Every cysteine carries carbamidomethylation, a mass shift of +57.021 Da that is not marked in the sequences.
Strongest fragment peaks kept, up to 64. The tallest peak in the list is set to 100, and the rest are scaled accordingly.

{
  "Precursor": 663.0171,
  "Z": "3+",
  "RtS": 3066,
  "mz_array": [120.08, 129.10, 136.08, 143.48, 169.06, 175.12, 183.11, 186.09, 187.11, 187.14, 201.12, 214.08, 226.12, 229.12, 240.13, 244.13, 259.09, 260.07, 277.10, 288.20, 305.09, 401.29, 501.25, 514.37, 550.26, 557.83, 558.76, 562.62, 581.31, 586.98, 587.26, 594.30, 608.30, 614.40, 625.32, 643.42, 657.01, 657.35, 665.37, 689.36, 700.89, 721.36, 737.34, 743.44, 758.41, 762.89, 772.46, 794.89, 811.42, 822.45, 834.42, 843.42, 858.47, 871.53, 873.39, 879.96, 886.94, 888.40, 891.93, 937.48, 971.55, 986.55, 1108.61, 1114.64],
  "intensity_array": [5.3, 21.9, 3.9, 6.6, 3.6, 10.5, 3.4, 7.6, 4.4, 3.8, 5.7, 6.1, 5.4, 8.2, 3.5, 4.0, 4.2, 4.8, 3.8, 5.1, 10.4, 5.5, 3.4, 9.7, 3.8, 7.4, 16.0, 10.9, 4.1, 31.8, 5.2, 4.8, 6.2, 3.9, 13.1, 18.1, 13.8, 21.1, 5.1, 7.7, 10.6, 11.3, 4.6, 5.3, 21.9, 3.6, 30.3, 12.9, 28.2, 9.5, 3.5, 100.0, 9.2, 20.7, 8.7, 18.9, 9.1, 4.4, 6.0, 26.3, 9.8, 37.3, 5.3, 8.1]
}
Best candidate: IDDKDASQKDVQ[Deamidated]ELLLR - firm
PTMs: deamidation on Q12
Precursor mass error: +1.3 ppm
Explained intensity: 53%
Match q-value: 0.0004
From protein: Chromosome condensation protein dpy-27 (dpy-27, P48996)
Species: Caenorhabditis elegans
Precursor neutral mass: 1986.029 Da
Order taken from the database: S7-Q8
What each peak is: 986.55 y8 | 586.98 y15+++ | 772.46 y6 | 937.48 y16++ | 758.41 y13++ | 657.35 precursor-NH3+++ | 871.53 y7 | 879.96 y15++ | 643.42 y5 | 558.76 b10++ | 657.01 precursor-H2O+++ | 625.32 y16+++ | 700.89 y12++ | 175.12 y1 | 514.37 y4 | 822.45 y14++ | 873.39 b8 | 229.12 b2 | 1114.64 y9 | 557.83 y9++ | 608.30 b11++ | 201.12 a2 | 401.29 y3 | 587.26 b5 | 665.37 y11++ | 288.20 y2 | 737.34 b13++ | 244.13 DK internal | 501.25 b9++

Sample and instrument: The specimen is from Caenorhabditis elegans. Recorded for this sample: treatment: BS3 cross-linking; dose: 0.5 mM BS3; extract: in-gel trypsin digest of cross-linked bands. Protease used: trypsin. These spectra were measured on Orbitrap Ascend.